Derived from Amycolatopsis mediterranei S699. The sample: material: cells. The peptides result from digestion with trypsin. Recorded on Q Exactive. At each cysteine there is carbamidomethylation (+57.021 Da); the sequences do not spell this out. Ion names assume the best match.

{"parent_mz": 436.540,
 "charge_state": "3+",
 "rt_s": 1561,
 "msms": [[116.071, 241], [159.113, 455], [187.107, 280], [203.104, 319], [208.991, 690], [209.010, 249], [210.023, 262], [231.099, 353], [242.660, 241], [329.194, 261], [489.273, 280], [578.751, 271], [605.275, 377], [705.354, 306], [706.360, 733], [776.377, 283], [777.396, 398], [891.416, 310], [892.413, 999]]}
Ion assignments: a2 159.113 | y8 891.416 | y6 705.354 | y7 776.377 | y4 489.273 | b2 187.107
Top candidate: VSTEDASEADRK
Chance of being right: 0.90
Close rivals: n/a
Mods: none
Molecular formula: C51H86N16O24
Calculated monoisotopic mass: 1306.6001 Da
Bonds covered: 5 of 11
Source protein: Leucine--tRNA ligase (leuS, A0A9R0P7W3)
Position in protein: 783-794
Species: Amycolatopsis mediterranei
Neutral mass: 1306.598 Da